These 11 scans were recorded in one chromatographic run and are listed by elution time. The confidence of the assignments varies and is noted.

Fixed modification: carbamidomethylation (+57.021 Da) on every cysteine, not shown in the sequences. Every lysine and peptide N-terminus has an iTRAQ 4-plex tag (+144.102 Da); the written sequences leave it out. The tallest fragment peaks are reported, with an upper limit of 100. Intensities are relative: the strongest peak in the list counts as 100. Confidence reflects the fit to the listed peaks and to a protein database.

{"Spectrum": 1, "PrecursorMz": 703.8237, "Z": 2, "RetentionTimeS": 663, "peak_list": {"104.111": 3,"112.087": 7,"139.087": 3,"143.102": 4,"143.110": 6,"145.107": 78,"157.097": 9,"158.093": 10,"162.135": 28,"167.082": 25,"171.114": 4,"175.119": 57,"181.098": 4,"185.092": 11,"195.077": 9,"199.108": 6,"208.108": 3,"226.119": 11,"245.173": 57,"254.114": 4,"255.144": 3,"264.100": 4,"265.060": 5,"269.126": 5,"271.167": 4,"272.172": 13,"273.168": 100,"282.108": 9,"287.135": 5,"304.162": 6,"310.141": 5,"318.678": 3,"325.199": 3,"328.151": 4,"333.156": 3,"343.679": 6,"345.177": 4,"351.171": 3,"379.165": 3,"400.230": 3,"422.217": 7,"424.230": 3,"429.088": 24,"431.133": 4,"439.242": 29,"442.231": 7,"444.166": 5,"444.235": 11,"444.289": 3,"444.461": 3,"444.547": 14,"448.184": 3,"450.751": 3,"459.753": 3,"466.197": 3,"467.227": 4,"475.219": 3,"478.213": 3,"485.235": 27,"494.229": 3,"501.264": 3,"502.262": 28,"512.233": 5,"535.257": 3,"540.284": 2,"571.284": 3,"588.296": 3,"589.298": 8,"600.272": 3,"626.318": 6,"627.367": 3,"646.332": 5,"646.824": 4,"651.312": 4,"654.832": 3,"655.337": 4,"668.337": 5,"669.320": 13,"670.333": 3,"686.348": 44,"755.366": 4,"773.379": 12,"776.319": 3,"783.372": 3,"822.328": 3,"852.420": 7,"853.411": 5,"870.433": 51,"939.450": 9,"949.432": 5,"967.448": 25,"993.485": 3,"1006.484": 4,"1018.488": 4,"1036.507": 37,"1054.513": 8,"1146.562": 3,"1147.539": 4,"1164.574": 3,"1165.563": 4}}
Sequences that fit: {"QPS(+79.97)PSPSPTER": "99%"}
Intensity explained: 67%
Taxon: Homo sapiens
Peak labels:
273.17,b1
145.11,whole tag
245.17,a1
175.12,y1
870.43,y8
686.35,y6
1036.51,y10-H3PO4
439.24,b3-H3PO4
502.26,y4
485.24,y4-NH3
167.08,internal-PS-H2O
669.32,y6-NH3
773.38,y7
185.09,internal-PS
158.09,y1-NH3
157.10,internal-PS-CO
939.45,y9-H3PO4
589.30,y5
852.42,y8-H2O
112.09,imm(R-NH3)
304.16,y2
199.11,internal-PT
343.68,y6^2
310.14,internal-PTE-H2O
853.41,y8-NH3
668.34,y6-H2O
512.23,internal-PSPTE
265.06,internal-PS(+79.97)
287.14,y2-NH3
328.15,internal-PTE
755.37,y7-H2O
181.10,internal-PT-H2O
655.34,precursor-H3PO4^2 isotope
171.11,internal-PT-CO
571.28,y5-H2O
654.83,precursor-H3PO4^2
670.33,y6-NH3 isotope

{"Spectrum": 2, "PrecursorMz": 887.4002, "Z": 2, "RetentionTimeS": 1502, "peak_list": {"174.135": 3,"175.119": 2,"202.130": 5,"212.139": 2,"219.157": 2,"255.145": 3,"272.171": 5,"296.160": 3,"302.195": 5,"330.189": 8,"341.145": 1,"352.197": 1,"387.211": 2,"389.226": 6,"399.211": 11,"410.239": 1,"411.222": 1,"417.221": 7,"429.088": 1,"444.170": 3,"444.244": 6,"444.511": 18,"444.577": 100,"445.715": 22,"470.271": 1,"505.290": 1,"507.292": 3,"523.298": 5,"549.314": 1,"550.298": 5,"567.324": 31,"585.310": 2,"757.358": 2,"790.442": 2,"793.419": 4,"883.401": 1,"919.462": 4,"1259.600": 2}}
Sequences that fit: {"GQSPAGDGS(+79.97)PEPPTPR": "99%"}
Intensity explained: 40%
Taxon: Homo sapiens
Peak labels:
567.32,y5
399.21,b3-H2O
330.19,b2
417.22,b3
389.23,a3
202.13,b1
302.20,a2
550.30,y5-NH3
272.17,y2
793.42,y7
919.46,y9-H3PO4
255.15,y2-NH3
296.16,internal-PPT
174.14,a1
757.36,b7
175.12,y1
585.31,b5
1259.60,y13-H3PO4
341.15,internal-PAGD
470.27,y4
549.31,y5-H2O
883.40,b9-H3PO4

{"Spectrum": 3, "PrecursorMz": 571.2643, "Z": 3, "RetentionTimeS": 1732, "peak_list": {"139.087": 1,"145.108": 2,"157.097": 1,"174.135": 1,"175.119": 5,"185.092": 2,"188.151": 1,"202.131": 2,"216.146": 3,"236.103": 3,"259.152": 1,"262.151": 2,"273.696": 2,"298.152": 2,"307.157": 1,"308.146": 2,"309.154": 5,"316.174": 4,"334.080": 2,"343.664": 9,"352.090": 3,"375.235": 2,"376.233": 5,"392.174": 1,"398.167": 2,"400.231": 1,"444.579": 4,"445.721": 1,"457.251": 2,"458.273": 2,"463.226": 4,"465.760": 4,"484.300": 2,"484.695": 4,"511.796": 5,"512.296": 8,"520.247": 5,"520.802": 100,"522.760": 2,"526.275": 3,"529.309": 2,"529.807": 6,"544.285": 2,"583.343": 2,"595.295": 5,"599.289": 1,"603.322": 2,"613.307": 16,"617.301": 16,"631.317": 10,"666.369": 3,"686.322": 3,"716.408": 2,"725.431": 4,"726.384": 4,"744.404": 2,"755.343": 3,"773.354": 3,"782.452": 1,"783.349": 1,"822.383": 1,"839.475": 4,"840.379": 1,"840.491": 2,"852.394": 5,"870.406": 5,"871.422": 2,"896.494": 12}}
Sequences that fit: {"APSGSSLPSS(+79.97)PGSNSR": "95%"}
Intensity explained: 36%
Taxon: Homo sapiens
Peak labels:
613.31,b6-H2O
617.30,y6
631.32,b6
343.66,y7-H3PO4^2
309.15,y6^2
175.12,y1
870.41,y9-H3PO4
520.25,y5
484.70,y9^2
463.23,y4
726.38,b7-H2O
773.35,y8-H3PO4
526.28,b5-H2O
686.32,y7-H3PO4
216.15,b1
352.09,internal-PSS(+79.97)
544.29,b5
457.25,b4
262.15,y2
744.40,b7
334.08,internal-PSS(+79.97)-H2O
603.32,a6
871.42,y9-H3PO4 isotope
145.11,whole tag
716.41,a7
400.23,b3
188.15,a1
599.29,y6-H2O

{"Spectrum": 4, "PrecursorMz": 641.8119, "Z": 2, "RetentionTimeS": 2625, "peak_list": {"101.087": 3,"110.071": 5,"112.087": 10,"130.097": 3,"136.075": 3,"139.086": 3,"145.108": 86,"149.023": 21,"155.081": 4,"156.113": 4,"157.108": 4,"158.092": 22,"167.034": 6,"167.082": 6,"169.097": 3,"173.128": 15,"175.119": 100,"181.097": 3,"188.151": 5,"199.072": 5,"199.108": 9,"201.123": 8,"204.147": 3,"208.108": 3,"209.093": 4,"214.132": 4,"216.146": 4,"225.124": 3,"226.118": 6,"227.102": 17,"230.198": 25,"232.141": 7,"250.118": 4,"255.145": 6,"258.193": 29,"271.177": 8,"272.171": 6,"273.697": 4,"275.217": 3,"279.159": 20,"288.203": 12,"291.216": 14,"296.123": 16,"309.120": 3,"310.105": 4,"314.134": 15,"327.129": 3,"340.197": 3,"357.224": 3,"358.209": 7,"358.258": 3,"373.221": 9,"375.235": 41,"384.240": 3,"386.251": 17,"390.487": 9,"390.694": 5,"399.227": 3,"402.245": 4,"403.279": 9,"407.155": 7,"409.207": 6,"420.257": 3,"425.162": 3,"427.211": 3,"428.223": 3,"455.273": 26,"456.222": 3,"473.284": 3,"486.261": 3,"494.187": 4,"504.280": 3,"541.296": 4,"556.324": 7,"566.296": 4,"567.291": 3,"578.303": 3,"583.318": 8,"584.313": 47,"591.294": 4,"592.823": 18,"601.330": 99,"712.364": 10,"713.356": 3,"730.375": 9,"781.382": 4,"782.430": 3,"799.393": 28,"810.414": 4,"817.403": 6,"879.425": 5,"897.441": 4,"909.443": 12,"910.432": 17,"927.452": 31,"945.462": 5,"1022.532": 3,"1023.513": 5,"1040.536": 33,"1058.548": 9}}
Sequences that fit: {"LQS(+79.97)EPESIR": "99%"}
Intensity explained: 66%
Taxon: Homo sapiens
Peak labels:
175.12,y1
601.33,y5
145.11,whole tag
584.31,b4-H3PO4
375.24,y3
927.45,y8-H3PO4
258.19,b1
799.39,y7-H3PO4
455.27,b3-H3PO4
230.20,a1
158.09,y1-NH3
592.82,precursor-H3PO4^2
227.10,internal-EP
386.25,b2
296.12,internal-PES-H2O
173.13,internal-SI-CO
314.13,internal-PES
288.20,y2
112.09,imm(R-NH3)
712.36,y6-H2O
730.38,y6
199.11,internal-EP-CO
583.32,y5-H2O
201.12,internal-SI
271.18,y2-NH3
358.21,y3-NH3
810.41,b6-H3PO4
209.09,internal-EP-H2O
157.11,y1-H2O
897.44,b7-H3PO4
358.26,a2
713.36,y6-H2O isotope
504.28,y4
357.22,y3-H2O
486.26,y4-H2O

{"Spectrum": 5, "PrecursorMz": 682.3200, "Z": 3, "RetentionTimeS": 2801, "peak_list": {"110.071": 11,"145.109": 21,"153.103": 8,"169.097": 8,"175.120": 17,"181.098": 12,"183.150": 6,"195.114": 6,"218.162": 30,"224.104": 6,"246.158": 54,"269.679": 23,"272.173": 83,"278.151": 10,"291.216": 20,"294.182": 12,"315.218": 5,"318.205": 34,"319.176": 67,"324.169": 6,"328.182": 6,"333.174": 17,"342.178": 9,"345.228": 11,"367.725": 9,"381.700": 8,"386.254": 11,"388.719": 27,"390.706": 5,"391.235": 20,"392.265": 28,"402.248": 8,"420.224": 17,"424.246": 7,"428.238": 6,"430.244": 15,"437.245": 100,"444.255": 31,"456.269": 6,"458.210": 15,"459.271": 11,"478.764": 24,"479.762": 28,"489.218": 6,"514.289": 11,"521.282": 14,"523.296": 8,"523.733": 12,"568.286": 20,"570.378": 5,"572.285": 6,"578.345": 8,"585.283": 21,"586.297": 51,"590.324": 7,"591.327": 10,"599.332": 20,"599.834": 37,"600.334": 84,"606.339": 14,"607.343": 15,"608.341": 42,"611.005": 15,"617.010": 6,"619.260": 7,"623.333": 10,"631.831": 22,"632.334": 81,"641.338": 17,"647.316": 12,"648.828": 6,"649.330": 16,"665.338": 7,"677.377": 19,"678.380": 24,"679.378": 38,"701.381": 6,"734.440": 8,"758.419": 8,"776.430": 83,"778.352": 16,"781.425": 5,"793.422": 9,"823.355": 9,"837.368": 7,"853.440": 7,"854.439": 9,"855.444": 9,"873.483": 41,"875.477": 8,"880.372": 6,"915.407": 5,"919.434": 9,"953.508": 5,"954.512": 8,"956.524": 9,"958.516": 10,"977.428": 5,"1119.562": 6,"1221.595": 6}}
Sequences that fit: {"TPSSS(+79.97)PPIT(+79.97)PPASETK": "80%", "TPSS(+79.97)SPPIT(+79.97)PPASETK": "20%"}
Too few site-determining ions to place the modification firmly.
Taxon: Homo sapiens
Peak labels (top candidate):
437.25,y7^2
776.43,y6
246.16,b1
586.30,b5-H3PO4
608.34,y4
873.48,y7
679.38,y5
218.16,a1
392.27,y2
388.72,y6^2
478.76,y8-H3PO4^2
145.11,whole tag
291.22,y1
430.24,b3
956.52,y8-H3PO4
402.25,a3
758.42,y6-H2O
590.32,y4-H2O
489.22,internal-PPIT(+79.97)
428.24,y7-H2O^2
315.22,a2

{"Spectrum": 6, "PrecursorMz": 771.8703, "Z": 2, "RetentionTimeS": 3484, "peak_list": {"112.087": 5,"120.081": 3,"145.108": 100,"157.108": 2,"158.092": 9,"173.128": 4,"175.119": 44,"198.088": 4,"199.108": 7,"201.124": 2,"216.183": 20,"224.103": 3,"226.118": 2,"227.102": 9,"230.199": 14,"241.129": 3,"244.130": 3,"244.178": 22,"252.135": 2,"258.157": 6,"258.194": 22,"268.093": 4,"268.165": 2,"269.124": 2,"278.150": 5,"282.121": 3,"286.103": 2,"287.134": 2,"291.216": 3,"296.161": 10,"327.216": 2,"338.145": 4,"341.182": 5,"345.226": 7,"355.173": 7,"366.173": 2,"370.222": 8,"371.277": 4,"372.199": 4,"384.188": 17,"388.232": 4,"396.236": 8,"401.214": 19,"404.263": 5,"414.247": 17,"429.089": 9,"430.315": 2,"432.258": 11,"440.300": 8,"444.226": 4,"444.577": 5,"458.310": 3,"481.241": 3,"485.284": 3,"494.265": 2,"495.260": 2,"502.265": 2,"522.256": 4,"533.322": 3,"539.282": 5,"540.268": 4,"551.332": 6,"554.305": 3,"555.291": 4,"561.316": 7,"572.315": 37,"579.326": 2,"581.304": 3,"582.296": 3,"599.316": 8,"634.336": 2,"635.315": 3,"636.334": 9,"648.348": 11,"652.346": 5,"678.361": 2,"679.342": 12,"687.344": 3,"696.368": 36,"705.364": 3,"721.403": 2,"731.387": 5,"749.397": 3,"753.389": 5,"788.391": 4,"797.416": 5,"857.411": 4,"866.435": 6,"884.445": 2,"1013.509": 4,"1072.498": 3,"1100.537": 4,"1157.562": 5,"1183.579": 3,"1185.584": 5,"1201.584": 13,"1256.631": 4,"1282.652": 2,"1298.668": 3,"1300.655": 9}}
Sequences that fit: {"VTSFS(+79.97)TPPTPER": "85%", "VTSFST(+79.97)PPTPER": "10%"}
Too few site-determining ions to place the modification firmly.
Intensity explained: 57%
Taxon: Homo sapiens
Peak labels (top candidate):
145.11,whole tag
175.12,y1
696.37,y6
244.18,b1
216.18,a1
401.21,y3
384.19,y3-NH3
414.25,b3-H2O
1201.58,y11-H3PO4
679.34,y6-NH3
648.35,b5-H3PO4
432.26,b3
296.16,internal-TPP
158.09,y1-NH3
599.32,y5
561.32,b4-H2O
345.23,b2
866.44,y8-H3PO4
551.33,a4
797.42,y7
112.09,imm(R-NH3)
404.26,a3
278.15,internal-TPP-H2O
522.26,internal-PPTPE
1013.51,y9-H3PO4
1100.54,y10-H3PO4
120.08,imm(F)
749.40,b6-H3PO4
581.30,y5-H2O
157.11,y1-H2O
327.22,b2-H2O
287.13,y2-NH3
579.33,b4
678.36,y6-H2O
502.27,y4

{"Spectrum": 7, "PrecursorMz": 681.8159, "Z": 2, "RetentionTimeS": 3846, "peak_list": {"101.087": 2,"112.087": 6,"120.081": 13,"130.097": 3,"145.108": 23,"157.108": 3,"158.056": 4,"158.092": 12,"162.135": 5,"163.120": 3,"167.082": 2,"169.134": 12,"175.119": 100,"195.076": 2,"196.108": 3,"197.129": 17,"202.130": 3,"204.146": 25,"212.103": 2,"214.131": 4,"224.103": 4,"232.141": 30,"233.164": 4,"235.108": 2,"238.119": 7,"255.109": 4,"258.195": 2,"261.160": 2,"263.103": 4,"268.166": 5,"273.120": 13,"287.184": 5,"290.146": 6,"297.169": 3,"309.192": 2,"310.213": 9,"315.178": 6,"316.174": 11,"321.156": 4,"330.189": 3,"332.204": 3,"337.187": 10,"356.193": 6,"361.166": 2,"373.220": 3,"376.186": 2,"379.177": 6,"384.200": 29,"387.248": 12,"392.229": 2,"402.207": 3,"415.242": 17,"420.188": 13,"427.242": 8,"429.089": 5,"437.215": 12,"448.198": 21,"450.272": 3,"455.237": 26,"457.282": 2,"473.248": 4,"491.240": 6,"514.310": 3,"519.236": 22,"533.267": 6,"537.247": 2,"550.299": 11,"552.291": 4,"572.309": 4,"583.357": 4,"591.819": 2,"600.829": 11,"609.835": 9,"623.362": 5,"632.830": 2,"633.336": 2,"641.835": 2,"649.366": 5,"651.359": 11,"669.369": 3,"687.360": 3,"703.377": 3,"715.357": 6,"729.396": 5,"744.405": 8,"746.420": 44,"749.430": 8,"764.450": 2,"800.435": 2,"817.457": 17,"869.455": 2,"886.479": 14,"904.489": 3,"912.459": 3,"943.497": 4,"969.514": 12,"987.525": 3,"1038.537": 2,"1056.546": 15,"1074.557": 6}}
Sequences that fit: {"SM(+15.99)S(+79.97)APVIFDR": "98%"}
Intensity explained: 59%
Taxon: Homo sapiens
Peak labels:
175.12,y1
746.42,y6
232.14,b1
204.15,a1
145.11,whole tag
519.24,b4-H3PO4
448.20,b3-H3PO4
817.46,y7
197.13,internal-PV
886.48,y8-H3PO4
273.12,y2-NH3
420.19,y3-NH3
120.08,imm(F)
158.09,y1-NH3
169.13,internal-PV-CO
437.22,y3
550.30,y4
310.21,internal-PVI
290.15,y2
715.36,b6-H3PO4
112.09,imm(R-NH3)
379.18,b2
533.27,y4-NH3
315.18,b2-CH4SO
649.37,y5
729.40,y6-NH3
268.17,internal-APV
572.31,internal-PVIFD
263.10,internal-FD
233.16,internal-IF-CO
157.11,y1-H2O
800.44,y7-NH3
261.16,internal-IF
235.11,internal-FD-CO
457.28,internal-PVIF
633.34,precursor-H3PO4^2 isotope
376.19,internal-IFD
361.17,b2-H2O
632.83,precursor-H3PO4^2

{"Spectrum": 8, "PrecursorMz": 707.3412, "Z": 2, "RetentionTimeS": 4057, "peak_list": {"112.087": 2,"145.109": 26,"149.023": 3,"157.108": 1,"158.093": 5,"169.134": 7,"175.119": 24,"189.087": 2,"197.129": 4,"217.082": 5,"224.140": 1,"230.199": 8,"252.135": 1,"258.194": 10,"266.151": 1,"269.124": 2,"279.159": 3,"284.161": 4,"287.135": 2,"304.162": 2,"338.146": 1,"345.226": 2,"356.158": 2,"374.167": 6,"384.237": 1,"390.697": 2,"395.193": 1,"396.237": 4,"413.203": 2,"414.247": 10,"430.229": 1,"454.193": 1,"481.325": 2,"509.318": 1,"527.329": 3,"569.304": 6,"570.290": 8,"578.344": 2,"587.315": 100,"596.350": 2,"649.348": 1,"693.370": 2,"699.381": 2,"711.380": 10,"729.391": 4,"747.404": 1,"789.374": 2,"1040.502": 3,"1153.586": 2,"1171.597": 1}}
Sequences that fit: {"LSS(+79.97)LSDPVSER": "95%"}
Intensity explained: 83%
Taxon: Homo sapiens
Peak labels:
587.32,y5
145.11,whole tag
175.12,y1
258.19,b1
414.25,b3-H3PO4
230.20,a1
570.29,y5-NH3
169.13,internal-PV-CO
374.17,y3-NH3
569.30,y5-H2O
217.08,internal-SE
158.09,y1-NH3
284.16,internal-PVS
197.13,internal-PV
729.39,b6-H3PO4
527.33,b4-H3PO4
413.20,internal-LSDP
189.09,internal-SE-CO
304.16,y2
789.37,y7
345.23,b2
287.14,y2-NH3
112.09,imm(R-NH3)
266.15,internal-PVS-H2O
395.19,y7^2
157.11,y1-H2O

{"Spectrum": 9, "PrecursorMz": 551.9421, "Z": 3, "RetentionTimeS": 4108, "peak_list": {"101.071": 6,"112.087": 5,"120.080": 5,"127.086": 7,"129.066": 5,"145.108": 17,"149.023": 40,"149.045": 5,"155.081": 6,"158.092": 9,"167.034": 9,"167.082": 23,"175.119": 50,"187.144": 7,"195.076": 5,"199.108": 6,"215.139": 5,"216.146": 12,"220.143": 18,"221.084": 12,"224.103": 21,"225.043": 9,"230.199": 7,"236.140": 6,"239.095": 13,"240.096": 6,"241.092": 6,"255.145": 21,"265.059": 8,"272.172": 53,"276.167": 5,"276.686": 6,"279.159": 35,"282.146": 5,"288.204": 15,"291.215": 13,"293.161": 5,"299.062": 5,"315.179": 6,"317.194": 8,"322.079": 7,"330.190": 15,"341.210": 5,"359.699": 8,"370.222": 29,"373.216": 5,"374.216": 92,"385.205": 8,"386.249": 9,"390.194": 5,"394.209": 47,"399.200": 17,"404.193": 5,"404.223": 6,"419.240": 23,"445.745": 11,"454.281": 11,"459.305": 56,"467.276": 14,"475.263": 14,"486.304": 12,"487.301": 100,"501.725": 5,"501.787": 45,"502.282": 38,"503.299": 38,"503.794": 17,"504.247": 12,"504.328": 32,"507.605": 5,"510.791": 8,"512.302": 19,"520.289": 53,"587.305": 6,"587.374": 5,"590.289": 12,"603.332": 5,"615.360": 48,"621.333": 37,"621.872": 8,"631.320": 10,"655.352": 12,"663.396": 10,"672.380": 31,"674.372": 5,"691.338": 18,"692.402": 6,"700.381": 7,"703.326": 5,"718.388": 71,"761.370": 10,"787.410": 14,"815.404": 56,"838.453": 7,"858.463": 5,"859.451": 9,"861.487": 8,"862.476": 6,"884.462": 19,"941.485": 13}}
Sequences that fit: {"ATGLQGPS(+79.97)PTTFPR": "99%"}
Intensity explained: 52%
Taxon: Homo sapiens
Peak labels:
487.30,b4
374.22,b3
718.39,y6
459.31,a4
272.17,y2
520.29,y4
175.12,y1
615.36,b5
394.21,y7-H3PO4^2
502.28,y4-H2O
621.33,y5
672.38,b6
419.24,y3
255.15,y2-NH3
884.46,y8-H3PO4
145.11,whole tag
787.41,y7-H3PO4
941.49,y9-H3PO4
655.35,b6-NH3
216.15,b1
158.09,y1-NH3
317.19,b2
265.06,internal-PS(+79.97)
359.70,y6^2
838.45,b8-H3PO4
700.38,y6-H2O
322.08,internal-GPS(+79.97)
127.09,internal-GP-CO
101.07,imm(Q)
199.11,internal-PT
155.08,internal-GP
112.09,imm(R-NH3)
120.08,imm(F)

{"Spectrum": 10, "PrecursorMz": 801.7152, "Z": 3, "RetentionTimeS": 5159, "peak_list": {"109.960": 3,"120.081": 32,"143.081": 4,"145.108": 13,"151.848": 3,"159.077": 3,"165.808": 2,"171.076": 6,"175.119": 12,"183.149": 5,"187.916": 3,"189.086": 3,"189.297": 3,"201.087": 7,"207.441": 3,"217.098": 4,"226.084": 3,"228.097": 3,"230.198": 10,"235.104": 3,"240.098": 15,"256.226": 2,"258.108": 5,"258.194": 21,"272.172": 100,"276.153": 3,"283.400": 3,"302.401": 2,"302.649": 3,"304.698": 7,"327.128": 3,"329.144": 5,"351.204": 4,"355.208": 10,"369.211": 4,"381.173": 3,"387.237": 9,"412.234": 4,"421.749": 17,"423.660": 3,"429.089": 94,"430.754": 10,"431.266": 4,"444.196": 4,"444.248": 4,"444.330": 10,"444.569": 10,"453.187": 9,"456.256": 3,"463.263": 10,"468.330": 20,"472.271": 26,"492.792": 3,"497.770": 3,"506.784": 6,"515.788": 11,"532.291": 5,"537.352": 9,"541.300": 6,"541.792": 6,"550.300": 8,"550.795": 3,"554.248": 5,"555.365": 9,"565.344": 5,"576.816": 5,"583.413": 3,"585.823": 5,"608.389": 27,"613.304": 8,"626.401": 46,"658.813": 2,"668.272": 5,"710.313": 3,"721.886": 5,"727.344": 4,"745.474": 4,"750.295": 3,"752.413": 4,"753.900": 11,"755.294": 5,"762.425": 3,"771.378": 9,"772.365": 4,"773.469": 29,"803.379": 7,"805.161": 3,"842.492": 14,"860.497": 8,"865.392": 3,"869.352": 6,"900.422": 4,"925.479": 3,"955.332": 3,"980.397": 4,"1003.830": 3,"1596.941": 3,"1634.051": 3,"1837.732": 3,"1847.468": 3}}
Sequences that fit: {"IPISAFSTSSAAEQNSNTT(+79.97)PR": "98%"}
Intensity explained: 52%
Taxon: Homo sapiens
Peak labels:
272.17,y2
626.40,b5
120.08,imm(F)
773.47,b6
608.39,b5-H2O
258.19,b1
468.33,b3
240.10,internal-EQ-H2O
842.49,b7-H2O
145.11,whole tag
175.12,y1
230.20,a1
355.21,y3-H3PO4
555.37,b4
537.35,b4-H2O
771.38,y7-H3PO4
453.19,y3
860.50,b7
201.09,internal-AE
869.35,y7
171.08,internal-ST-H2O
668.27,y5
258.11,internal-EQ
329.14,internal-AEQ
369.21,internal-PISA
745.47,a6
217.10,internal-FS-H2O
980.40,y8-NH3
143.08,internal-AA
189.09,internal-ST
235.10,internal-FS
456.26,y4-H3PO4
159.08,internal-SA

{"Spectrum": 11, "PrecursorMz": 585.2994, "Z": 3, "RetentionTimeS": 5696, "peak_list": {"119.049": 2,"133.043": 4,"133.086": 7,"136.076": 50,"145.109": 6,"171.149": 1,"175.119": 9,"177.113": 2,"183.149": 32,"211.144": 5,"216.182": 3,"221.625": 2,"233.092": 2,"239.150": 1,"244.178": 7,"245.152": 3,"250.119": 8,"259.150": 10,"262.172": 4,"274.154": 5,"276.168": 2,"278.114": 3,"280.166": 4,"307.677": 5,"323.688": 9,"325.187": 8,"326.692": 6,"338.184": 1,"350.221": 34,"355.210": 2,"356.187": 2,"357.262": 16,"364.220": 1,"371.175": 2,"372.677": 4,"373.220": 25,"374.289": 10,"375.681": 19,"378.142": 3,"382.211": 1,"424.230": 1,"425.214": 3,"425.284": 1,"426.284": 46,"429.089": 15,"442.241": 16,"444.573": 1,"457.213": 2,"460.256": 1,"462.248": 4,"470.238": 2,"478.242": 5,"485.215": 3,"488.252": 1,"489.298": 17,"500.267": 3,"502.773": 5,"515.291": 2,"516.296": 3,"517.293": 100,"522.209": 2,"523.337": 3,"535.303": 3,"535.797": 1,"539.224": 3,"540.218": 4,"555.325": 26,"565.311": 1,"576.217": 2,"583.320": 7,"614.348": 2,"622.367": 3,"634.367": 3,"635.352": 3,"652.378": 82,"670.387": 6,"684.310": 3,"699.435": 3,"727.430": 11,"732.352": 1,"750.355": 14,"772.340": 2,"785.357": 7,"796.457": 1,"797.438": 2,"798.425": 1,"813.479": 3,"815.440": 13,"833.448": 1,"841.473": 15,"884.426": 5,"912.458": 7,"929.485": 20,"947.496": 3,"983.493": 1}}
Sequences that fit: {"VLCPINYPLS(+79.97)PTR": "99%"}
Intensity explained: 67%
Taxon: Homo sapiens
Peak labels:
517.29,b3
652.38,y6-H3PO4
136.08,imm(Y)
183.15,internal-PI-CO
555.33,y5-H3PO4
373.22,y3
929.49,y8-H3PO4
375.68,y6^2
489.30,a3
357.26,b2
442.24,y4-H3PO4
841.47,b6
750.36,y6
815.44,y7-H3PO4
727.43,b5
175.12,y1
250.12,internal-NY-CO
325.19,internal-PIN
244.18,b1
326.69,y6-H3PO4^2
145.11,whole tag
211.14,internal-PI
540.22,y4
133.04,imm(C(cam))
699.44,a5
216.18,a1
278.11,internal-NY
813.48,a6
378.14,internal-PLS(+79.97)
485.22,internal-CPIN
371.18,internal-LCP
522.21,y4-H2O
614.35,b4
457.21,y7^2
355.21,y3-H2O
221.63,y4-H3PO4^2
276.17,y2
488.25,internal-PINY
732.35,y6-H2O

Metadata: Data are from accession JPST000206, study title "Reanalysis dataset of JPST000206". Origin (species): Homo sapiens. Quantitative phosphoproteomics comparing a metastatic clone of the colorectal cancer cell line HCT116 with its non-metastatic parent clone. The sample: strain: HCT116; material: cells; extract: IMAC phosphopeptide enrichment; itraq mix: metastatic clone (116, 117) and non-metastatic parent clone (114, 115). Enzymatic digestion was performed using trypsin. These spectra were measured on LTQ Orbitrap Velos.